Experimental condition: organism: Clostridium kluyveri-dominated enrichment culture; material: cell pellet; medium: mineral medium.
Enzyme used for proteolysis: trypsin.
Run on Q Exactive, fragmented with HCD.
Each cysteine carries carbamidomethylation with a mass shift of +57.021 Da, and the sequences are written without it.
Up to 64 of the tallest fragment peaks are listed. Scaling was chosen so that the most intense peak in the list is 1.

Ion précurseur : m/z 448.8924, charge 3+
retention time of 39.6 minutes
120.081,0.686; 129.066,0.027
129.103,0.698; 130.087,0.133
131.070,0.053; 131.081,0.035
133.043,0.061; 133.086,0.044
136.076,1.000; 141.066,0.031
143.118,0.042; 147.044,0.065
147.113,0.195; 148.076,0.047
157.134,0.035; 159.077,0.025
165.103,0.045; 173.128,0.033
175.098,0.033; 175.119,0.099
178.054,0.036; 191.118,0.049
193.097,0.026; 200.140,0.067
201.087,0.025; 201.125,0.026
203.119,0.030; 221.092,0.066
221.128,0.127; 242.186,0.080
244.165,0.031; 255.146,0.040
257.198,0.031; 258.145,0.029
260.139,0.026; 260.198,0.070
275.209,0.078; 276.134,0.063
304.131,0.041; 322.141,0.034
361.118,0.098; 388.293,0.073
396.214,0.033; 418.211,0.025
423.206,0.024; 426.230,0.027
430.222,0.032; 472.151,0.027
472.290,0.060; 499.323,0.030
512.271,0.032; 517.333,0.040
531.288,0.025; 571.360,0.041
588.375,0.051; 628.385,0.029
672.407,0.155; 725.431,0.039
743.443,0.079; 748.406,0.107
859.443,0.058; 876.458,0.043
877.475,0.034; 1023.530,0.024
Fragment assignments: 120.081 [immonium F] | 129.103 [y1-H2O] | 130.087 [y1-NH3] | 131.081 [internal GT-CO] | 133.043 [immonium C(cam)] | 136.076 [immonium Y] | 141.066 [internal GT-H2O] | 147.113 [y1] | 159.077 [internal GT] | 193.097 [a2] | 201.087 [internal AE] | 221.092 [b2] | 242.186 [internal LK] | 257.198 [y2-H2O] | 275.209 [y2] | 276.134 [internal FQ] | 304.131 [b3-H2O] | 322.141 [b3] | 361.118 [internal CAE] | 388.293 [y3] | 430.222 [y7-NH3 2+] | 499.323 [y4-H2O] | 512.271 [y8 2+] | 517.333 [y4] | 588.375 [y5] | 748.406 [y6] | 859.443 [y7-NH3] | 876.458 [y7] | 1023.530 [y8]
Matches:
* YGTFQCAELKK [very strong, 99%]
PTMs: only the fixed ones
Molecular formula: C60H93N15O18S
Bonds covered: 9 of 10
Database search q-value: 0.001